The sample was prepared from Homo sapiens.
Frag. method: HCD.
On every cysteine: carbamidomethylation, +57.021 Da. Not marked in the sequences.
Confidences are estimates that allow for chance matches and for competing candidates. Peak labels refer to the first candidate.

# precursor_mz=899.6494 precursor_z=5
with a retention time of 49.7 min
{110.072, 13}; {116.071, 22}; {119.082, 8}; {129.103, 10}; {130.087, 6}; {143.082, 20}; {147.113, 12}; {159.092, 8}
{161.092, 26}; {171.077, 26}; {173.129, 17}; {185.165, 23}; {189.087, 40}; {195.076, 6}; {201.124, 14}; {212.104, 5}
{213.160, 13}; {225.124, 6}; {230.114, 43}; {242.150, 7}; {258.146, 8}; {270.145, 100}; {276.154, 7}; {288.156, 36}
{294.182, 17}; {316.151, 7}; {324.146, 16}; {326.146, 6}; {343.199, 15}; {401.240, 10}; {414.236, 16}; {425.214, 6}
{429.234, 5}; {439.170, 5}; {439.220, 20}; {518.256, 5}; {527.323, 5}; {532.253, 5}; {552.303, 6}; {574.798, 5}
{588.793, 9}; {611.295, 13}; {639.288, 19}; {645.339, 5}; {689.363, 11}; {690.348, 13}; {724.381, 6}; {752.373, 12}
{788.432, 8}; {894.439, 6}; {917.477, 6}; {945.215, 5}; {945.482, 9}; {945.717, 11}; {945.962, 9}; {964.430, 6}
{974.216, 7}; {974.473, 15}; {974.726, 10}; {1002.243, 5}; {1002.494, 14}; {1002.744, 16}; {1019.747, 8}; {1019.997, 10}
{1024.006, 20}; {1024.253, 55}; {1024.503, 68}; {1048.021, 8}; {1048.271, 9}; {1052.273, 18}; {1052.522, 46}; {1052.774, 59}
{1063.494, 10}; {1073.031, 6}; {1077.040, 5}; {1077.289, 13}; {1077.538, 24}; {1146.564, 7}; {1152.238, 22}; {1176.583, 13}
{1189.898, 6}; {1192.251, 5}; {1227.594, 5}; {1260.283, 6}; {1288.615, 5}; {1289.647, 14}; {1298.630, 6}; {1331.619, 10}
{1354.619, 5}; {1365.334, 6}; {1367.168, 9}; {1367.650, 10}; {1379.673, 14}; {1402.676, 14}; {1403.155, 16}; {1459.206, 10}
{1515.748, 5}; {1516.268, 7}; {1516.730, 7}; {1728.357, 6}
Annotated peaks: 1331.619 is y22++; 1367.168 is y23++ +A; 1402.676 is y24++ +A; 1459.206 is y25++ +L; 1515.748 is y26++ +L; 1728.357 is y30++; 1260.283 is y32+++ +WH; 1365.334 is y35+++ +SLD; 189.087 is b2 +ST; 288.156 is b3 +V; 401.240 is b4 +L; 945.482 is b18++; 1298.630 is b34+++; 171.077 is b2-H2O; 270.145 is b3-H2O; 161.092 is a2; 316.151 is internal SLD; 429.234 is internal LSLD; 439.170 is internal DWH; 110.072 is immonium H; 159.092 is immonium W
Putative peptide: STVLSLDWHPN(deam)NVLLAAGSCDFKCRIFSAYIKEVEERPA (confidence 45%); else STVLSLDWHPNN(deam)VLLAAGSCDFKCRIFSAYIKEVEERPA (confidence 40%)
The fragments leave the site open.
Taxon: Homo sapiens
Neutral mass: 4493.211 Da